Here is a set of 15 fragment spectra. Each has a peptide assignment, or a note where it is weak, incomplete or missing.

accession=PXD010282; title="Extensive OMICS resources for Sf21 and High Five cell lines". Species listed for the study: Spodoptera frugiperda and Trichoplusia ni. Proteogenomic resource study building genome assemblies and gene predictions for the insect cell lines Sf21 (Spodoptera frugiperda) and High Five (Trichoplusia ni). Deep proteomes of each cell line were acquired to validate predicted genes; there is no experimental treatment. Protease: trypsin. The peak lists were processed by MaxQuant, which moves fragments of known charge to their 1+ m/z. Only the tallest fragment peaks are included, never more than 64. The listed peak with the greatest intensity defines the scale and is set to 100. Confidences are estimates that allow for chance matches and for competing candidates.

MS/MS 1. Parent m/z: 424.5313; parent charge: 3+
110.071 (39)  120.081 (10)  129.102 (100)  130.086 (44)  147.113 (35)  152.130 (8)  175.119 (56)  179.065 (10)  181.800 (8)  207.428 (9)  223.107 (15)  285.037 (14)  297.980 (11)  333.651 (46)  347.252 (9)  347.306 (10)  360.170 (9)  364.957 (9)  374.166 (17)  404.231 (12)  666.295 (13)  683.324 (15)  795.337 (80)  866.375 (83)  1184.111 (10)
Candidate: HRQEDEAMQK (0.90)
Modifications: none
Elemental formula: C50H82N18O19S
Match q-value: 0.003
Ions assigned:
ion	m/z
immonium H	110.071
y1-H2O	129.102
y1-NH3	130.086
y1	147.113
b5²⁺	333.651
b5	666.295
b6	795.337
b7	866.375

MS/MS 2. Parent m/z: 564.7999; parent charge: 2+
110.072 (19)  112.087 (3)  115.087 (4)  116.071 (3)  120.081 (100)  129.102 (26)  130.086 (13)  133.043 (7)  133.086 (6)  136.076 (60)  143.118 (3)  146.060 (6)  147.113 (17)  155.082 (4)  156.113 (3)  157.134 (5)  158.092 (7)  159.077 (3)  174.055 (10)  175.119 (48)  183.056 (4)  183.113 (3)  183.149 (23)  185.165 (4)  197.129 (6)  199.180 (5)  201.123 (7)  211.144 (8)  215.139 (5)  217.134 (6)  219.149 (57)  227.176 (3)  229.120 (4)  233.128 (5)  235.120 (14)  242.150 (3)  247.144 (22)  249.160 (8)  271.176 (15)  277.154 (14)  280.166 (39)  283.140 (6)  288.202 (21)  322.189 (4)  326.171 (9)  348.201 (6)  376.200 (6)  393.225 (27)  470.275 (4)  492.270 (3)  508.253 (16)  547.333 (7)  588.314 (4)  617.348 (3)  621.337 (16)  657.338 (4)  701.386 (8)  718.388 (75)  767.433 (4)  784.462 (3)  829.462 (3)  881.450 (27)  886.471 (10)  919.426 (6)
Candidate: unassigned

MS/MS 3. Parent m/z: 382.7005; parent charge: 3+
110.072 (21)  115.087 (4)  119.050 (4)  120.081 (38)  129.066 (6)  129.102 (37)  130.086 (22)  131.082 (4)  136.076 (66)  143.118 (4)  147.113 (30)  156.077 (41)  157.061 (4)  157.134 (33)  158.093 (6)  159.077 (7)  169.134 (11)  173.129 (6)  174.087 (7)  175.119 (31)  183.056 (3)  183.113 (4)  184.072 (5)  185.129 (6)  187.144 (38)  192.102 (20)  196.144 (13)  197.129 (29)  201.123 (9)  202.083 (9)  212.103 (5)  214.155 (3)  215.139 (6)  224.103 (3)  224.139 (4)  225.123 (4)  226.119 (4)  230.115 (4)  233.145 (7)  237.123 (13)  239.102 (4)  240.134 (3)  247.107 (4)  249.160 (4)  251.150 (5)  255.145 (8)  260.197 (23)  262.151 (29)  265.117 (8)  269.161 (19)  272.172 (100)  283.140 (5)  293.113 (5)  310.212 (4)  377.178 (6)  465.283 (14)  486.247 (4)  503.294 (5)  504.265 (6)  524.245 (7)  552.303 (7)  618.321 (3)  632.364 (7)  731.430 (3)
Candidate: no reliable match

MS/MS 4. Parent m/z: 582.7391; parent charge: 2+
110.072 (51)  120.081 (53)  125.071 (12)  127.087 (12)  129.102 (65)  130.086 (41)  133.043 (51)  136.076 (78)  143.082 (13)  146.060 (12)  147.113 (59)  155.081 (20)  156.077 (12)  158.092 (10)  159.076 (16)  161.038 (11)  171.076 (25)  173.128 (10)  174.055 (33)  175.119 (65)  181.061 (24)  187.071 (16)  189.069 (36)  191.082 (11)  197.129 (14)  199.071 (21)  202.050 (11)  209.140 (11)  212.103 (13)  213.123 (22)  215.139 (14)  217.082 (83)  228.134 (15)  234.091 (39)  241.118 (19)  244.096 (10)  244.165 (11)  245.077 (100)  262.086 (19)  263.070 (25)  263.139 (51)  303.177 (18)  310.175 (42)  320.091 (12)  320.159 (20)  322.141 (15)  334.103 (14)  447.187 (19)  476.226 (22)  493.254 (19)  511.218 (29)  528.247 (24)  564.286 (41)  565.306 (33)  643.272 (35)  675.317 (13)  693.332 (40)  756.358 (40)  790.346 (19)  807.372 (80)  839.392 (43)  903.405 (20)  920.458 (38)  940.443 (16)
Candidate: no peptide assigned

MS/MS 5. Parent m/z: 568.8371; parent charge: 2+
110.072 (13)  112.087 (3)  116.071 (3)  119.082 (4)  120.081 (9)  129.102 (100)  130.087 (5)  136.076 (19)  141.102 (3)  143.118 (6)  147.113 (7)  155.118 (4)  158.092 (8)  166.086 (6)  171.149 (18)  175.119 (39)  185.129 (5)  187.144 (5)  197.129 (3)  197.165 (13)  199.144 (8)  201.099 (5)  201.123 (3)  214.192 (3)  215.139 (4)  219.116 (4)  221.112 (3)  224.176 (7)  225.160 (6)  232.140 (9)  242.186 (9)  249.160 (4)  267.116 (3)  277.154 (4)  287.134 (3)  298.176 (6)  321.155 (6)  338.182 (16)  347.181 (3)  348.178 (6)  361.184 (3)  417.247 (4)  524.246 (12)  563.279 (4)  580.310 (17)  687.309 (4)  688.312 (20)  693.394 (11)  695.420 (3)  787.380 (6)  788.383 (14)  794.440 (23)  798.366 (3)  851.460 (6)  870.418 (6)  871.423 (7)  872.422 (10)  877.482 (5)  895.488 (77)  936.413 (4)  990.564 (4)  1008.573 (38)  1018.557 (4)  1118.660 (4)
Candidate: KLTTIYLER (0.99)
Modifications: none
Elemental formula: C52H89N13O15
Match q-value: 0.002
Ions assigned:
ion	m/z
immonium R-NH3	112.087
immonium Y	136.076
y1-NH3	158.092
y1	175.119
internal-LT-CO	187.144
internal-LT-H2O	197.129
a2	214.192
internal-LT	215.139
b2-H2O	224.176
b2-NH3	225.160
b2	242.186
internal-IY-CO	249.160
internal-IY	277.154
y2-NH3	287.134
y3	417.247
y4-NH3	563.279
y4	580.310
y5	693.394
y6	794.440
y7-H2O	877.482
y7	895.488
y8-H2O	990.564
y8	1008.573

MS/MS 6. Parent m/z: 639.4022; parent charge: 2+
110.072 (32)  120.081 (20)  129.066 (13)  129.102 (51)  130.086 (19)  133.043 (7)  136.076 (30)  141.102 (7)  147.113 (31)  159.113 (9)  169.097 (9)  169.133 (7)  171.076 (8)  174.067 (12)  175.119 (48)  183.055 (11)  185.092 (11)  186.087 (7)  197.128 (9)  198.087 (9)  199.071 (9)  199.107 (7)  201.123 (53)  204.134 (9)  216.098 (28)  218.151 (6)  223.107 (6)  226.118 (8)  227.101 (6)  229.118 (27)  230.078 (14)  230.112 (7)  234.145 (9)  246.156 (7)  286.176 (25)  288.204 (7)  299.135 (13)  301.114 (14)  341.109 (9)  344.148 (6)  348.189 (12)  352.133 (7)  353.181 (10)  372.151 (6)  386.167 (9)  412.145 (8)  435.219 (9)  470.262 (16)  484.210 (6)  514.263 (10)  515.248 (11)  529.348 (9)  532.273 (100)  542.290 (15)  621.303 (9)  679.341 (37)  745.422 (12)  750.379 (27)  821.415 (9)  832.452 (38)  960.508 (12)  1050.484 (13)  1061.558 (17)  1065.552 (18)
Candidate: no peptide assigned

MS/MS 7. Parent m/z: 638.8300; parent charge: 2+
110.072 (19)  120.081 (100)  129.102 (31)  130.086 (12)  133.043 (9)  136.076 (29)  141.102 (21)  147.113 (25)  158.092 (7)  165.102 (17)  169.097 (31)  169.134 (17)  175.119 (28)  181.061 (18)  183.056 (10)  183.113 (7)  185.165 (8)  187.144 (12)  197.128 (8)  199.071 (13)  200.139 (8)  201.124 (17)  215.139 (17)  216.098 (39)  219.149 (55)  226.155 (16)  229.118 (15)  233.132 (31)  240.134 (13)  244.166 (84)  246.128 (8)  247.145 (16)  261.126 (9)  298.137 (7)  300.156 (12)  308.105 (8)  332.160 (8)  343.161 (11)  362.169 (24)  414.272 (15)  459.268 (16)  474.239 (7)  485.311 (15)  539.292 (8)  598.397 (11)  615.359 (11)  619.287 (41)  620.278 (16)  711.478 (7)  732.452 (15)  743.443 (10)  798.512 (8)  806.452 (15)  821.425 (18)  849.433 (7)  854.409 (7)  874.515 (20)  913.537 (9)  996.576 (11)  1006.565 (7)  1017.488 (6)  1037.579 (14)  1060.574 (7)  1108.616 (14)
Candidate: SQM(ox)DSLLAGLPK isolated at M+1 (0.90)
Modifications: oxidation on M3
Elemental formula: C54H94N14O19S
Ions assigned:
ion	m/z
y1-H2O	129.102
y1-NH3	130.086
y1	147.113
b2-NH3	199.071
b2	216.098
y2-H2O	226.155
y2	244.166
y4	414.272
y5	485.311
y6	598.397
y7	711.478
y8	798.512
y9	913.537
y10-CH4SO	996.576
y10	1060.574

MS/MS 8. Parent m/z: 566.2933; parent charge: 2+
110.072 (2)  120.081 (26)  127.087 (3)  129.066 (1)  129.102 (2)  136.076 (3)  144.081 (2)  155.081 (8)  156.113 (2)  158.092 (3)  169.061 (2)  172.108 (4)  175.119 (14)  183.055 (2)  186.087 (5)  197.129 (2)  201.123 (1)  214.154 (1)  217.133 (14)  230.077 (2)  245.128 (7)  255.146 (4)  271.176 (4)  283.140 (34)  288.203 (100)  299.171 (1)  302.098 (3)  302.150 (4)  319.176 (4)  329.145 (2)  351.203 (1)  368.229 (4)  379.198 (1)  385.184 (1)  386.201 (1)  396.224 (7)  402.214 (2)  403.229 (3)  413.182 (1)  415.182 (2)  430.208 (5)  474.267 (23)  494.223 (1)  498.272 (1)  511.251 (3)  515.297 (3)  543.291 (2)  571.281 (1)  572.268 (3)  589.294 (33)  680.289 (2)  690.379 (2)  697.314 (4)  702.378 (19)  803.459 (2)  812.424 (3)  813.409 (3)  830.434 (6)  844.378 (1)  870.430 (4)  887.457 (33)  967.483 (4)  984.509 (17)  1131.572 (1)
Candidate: not identified

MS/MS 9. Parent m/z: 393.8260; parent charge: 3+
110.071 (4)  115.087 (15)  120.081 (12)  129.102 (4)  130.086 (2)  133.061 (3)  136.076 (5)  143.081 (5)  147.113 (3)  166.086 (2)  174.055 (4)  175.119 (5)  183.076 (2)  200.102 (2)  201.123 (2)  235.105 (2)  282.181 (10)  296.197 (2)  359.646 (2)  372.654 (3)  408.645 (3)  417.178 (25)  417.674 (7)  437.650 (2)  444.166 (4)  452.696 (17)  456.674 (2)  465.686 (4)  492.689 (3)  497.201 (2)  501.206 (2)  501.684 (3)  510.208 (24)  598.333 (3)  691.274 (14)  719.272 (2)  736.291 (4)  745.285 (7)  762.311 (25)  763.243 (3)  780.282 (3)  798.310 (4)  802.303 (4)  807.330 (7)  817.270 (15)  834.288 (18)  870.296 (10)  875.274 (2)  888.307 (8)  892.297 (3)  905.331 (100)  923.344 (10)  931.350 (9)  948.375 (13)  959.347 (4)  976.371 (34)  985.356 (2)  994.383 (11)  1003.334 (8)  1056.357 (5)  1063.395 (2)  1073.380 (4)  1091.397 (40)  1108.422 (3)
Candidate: no peptide assigned

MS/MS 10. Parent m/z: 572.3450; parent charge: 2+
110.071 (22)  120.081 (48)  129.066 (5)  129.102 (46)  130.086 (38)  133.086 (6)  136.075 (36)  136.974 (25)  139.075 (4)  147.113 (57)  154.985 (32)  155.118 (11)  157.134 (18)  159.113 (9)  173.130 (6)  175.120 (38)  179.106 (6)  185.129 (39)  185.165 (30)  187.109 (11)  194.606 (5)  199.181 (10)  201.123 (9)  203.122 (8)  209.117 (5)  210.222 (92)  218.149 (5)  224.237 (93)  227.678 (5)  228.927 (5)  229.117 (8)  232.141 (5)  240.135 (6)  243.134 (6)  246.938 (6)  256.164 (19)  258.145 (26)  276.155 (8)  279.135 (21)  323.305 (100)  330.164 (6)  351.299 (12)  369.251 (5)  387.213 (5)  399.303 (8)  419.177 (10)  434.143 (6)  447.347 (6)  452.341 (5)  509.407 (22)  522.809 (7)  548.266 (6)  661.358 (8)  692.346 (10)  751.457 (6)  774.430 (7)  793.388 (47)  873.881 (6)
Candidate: no reliable match

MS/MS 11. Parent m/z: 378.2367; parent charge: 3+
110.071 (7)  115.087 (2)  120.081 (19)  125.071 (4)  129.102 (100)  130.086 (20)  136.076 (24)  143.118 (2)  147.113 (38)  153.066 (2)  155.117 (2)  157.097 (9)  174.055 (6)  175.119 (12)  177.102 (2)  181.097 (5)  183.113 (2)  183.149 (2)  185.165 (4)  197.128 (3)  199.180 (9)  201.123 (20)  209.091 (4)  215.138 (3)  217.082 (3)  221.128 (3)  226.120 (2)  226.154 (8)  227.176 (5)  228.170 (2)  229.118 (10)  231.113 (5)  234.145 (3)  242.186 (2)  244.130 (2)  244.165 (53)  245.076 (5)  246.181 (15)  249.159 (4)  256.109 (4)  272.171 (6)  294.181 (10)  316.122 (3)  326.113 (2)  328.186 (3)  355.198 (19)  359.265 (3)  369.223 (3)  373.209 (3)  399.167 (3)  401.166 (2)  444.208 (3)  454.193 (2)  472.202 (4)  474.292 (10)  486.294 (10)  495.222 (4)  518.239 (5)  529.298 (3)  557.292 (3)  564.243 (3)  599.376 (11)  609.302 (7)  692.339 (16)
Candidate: no reliable match

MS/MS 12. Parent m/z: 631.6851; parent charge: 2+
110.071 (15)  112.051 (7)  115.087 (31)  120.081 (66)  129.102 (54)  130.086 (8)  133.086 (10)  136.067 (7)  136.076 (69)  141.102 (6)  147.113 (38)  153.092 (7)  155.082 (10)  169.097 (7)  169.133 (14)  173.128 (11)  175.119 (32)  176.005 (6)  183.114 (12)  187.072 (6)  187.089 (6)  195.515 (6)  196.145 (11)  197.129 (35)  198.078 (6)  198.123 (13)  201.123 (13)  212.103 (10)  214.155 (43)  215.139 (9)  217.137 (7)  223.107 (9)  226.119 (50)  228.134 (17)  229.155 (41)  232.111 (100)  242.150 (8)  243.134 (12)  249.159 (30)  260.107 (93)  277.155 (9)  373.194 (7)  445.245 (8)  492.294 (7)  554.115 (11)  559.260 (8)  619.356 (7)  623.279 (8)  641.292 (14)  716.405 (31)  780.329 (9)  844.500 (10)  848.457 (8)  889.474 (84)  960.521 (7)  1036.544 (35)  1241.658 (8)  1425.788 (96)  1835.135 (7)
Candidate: no peptide assigned

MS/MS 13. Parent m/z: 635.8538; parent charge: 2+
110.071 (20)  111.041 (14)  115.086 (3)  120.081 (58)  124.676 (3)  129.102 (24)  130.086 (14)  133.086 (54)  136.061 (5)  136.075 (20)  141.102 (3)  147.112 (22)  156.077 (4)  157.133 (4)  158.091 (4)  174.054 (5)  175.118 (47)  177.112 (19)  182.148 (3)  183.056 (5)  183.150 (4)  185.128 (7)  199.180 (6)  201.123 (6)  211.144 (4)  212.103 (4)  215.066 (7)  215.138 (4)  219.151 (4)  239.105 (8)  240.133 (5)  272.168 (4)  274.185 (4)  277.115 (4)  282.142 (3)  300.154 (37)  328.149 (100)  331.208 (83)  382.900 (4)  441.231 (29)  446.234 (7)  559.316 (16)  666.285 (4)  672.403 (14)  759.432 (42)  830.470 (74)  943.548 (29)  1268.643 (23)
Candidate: no peptide assigned

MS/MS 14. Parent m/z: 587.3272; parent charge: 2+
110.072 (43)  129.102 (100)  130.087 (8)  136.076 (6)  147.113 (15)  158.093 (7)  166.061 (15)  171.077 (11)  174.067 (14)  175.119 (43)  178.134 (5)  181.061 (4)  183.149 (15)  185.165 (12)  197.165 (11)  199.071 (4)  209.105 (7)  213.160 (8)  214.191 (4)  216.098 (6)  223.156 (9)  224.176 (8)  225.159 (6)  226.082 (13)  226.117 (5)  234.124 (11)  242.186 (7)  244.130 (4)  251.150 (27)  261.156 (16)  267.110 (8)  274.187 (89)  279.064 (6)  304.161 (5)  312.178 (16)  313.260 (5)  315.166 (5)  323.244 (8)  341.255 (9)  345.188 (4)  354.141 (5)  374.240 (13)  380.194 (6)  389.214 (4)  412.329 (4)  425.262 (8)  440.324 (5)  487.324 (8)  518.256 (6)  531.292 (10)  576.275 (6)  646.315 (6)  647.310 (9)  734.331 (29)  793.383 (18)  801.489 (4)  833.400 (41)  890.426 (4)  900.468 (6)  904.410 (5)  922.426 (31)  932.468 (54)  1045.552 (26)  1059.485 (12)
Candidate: not identified

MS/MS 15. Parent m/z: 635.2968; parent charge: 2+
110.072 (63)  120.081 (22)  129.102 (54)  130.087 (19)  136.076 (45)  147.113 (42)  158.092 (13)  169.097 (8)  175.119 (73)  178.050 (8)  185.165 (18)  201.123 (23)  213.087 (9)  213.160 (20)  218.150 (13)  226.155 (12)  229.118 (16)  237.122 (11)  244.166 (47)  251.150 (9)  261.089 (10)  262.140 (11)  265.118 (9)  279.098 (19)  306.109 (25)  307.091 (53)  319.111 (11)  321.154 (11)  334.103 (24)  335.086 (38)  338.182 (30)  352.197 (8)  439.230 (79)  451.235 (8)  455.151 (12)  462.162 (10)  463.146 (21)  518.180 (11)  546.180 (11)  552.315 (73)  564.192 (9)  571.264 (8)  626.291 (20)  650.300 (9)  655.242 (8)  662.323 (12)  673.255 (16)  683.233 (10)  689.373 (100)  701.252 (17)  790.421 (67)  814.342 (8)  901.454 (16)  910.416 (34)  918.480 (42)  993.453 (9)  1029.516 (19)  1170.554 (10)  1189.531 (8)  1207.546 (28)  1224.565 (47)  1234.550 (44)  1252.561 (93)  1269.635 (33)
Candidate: unassigned